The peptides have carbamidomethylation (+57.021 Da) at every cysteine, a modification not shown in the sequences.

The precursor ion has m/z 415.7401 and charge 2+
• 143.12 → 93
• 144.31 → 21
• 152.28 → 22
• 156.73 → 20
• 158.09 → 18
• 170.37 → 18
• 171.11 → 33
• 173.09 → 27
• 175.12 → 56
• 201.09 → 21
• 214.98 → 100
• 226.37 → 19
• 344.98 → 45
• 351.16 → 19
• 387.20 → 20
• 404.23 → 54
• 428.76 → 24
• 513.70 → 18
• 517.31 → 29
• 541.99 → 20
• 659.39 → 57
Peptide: EALITGAR 0.98
Mods: none; Monoisotopic mass: 829.4658 Da; Precursor error: -0.1 ppm; Intensity explained: 31%; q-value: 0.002; Observed mass: 829.466 Da; Stretches of unproven order: E1-A2, T5-A7
What each peak is:
• 143.12 → 93 (none)
• 144.31 → 21 (none)
• 152.28 → 22 (none)
• 156.73 → 20 (none)
• 158.09 → 18 (y1-NH3)
• 170.37 → 18 (none)
• 171.11 → 33 (none)
• 173.09 → 27 (a2)
• 175.12 → 56 (y1)
• 201.09 → 21 (b2)
• 214.98 → 100 (none)
• 226.37 → 19 (none)
• 344.98 → 45 (none)
• 351.16 → 19 (none)
• 387.20 → 20 (y4-NH3)
• 404.23 → 54 (y4)
• 428.76 → 24 (none)
• 513.70 → 18 (none)
• 517.31 → 29 (y5)
• 541.99 → 20 (none)
• 659.39 → 57 (none)

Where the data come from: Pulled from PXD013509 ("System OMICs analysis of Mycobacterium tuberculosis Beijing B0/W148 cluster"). The biological material was derived from Mycobacterium tuberculosis. Recorded for this sample: material: cells; medium: Middlebrook 7H9 with OADC; extract: whole-cell lysate, in-gel trypsin digest. For digestion, trypsin was used. Spectra from Q Exactive.